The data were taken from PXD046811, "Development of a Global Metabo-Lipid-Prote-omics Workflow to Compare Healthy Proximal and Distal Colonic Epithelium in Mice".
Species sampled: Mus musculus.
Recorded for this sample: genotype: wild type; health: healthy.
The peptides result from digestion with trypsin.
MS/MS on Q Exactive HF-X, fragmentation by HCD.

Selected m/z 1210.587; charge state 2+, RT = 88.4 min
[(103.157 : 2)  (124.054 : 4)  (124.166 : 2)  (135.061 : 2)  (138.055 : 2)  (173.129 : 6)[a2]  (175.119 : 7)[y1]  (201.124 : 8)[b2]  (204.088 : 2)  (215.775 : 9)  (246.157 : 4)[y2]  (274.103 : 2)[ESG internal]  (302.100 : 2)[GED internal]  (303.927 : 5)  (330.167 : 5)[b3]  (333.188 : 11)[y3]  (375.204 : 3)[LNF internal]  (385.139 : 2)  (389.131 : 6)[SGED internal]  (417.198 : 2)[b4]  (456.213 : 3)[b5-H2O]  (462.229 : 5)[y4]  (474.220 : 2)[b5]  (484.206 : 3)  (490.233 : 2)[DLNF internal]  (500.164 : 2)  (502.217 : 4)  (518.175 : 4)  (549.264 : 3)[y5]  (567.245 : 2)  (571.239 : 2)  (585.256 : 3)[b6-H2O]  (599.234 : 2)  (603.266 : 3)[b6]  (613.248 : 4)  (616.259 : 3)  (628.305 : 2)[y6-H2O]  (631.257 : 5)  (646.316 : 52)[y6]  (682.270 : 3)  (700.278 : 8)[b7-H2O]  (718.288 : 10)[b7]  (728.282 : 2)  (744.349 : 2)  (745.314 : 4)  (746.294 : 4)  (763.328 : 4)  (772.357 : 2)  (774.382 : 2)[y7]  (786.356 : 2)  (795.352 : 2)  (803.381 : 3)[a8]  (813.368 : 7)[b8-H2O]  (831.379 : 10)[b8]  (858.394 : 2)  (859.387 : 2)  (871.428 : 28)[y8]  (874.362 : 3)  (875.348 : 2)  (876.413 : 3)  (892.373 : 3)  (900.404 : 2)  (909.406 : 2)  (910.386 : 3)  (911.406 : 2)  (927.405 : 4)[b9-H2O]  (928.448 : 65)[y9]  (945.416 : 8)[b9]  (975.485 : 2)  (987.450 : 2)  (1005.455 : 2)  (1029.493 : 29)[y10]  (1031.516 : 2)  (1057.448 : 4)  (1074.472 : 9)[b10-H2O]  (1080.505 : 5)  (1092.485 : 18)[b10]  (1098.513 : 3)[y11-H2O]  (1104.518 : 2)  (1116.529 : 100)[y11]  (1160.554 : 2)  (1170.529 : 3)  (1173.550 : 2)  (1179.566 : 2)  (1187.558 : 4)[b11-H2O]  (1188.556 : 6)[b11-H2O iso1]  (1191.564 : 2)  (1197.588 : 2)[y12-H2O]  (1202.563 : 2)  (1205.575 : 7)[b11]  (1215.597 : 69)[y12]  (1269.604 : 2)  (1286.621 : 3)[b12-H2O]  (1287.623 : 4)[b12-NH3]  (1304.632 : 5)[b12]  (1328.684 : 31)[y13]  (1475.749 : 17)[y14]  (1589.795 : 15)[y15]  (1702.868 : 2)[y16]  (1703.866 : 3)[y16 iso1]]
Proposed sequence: SLESGEDLNFIVSTGPQPSESAR
Confidence in the match: 99%
Molecular formula: C102H162N28O40
Calculated mass: 2419.1503 Da
Cleavages seen: 21 of 22
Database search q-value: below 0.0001
Protein's organism: Mus musculus
Order taken from the database: S1-L2